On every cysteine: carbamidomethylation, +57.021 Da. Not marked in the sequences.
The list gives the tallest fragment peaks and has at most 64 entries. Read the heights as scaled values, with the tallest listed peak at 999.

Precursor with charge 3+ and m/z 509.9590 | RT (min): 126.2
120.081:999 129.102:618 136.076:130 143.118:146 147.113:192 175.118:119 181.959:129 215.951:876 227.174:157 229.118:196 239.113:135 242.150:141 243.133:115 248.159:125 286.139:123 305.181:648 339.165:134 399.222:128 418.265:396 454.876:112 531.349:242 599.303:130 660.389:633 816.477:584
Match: AGILDELGVELLGTK [99%]
Chemical formula: C68H118N16O23
Calculated mass: 1526.8556 Da
Mass error: -0.3 ppm
Matched intensity: 61%
Cleavages seen: 9 of 14
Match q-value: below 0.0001
Source protein: Carbamoyl phosphate synthase large chain (carB, Q8DUP3)
Location: 105-119
Organism: Streptococcus mutans
Observed mass: 1526.855 Da
Order taken from the database: A1-I3, L4-E6, G8-V9
Explained peaks: 129.102 is y1-H2O | 147.113 is y1 | 227.174 is int. IL | 229.118 is int. LD | 242.150 is b3 | 243.133 is int. EL | 248.159 is y2 | 286.139 is int. GVE | 305.181 is y3 | 399.222 is int. GILD | 418.265 is y4 | 531.349 is y5 | 599.303 is b6 | 660.389 is y6 | 816.477 is y8

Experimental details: Derived from Streptococcus mutans serotype C. Sample conditions: material: cytoplasmic membrane; medium: Terleckyj defined medium; genotype: srtA deletion. The sample was digested using trypsin. Run on Q Exactive HF.